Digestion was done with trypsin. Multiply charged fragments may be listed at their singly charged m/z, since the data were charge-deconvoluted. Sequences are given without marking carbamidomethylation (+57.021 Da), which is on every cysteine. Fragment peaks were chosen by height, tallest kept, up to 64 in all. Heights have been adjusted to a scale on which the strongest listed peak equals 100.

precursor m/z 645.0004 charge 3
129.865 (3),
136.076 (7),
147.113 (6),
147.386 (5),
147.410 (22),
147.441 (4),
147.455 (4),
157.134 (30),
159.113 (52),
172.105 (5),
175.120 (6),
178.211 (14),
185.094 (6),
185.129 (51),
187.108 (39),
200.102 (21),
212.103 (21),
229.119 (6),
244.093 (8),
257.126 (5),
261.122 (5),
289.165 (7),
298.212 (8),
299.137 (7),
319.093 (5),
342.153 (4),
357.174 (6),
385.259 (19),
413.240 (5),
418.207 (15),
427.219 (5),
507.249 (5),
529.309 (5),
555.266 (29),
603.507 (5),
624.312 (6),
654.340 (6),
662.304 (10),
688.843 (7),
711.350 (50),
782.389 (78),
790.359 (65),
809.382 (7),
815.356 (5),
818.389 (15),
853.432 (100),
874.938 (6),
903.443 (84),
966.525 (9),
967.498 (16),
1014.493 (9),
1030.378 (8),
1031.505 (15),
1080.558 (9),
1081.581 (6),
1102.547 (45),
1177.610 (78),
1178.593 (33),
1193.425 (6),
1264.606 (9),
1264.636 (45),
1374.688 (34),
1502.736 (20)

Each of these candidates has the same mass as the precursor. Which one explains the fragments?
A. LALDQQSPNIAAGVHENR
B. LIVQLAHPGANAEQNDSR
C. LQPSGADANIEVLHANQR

Option A. The counts of b and y ions that match are 19 for A, 1 for B and 3 for C.

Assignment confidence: 0.99
Fragment assignments: a2 at 157.134 | y1 at 175.120 | SP internal at 185.094 | b2 at 185.129 | AAG internal at 200.102 | PN internal at 212.103 | LD internal at 229.119 | DQ internal at 244.093 | QQ internal at 257.126 | y2 at 289.165 | b3 at 298.212 | SPN internal at 299.137 | b4 at 413.240 | y3 at 418.207 | y8^2+ at 427.219 | y4 at 555.266 | y12-NH3^2+ at 624.312 | y5 at 654.340 | y6 at 711.350 | y7 at 782.389 | y15-H2O^2+ at 809.382 | y15^2+ at 818.389 | b8 at 853.432 | y16^2+ at 874.938 | y9 at 966.525 | b9 at 967.498 | b10 at 1080.558 | y11 at 1177.610 | y12 at 1264.636 | y13-H2O at 1374.688 | y14-H2O at 1502.736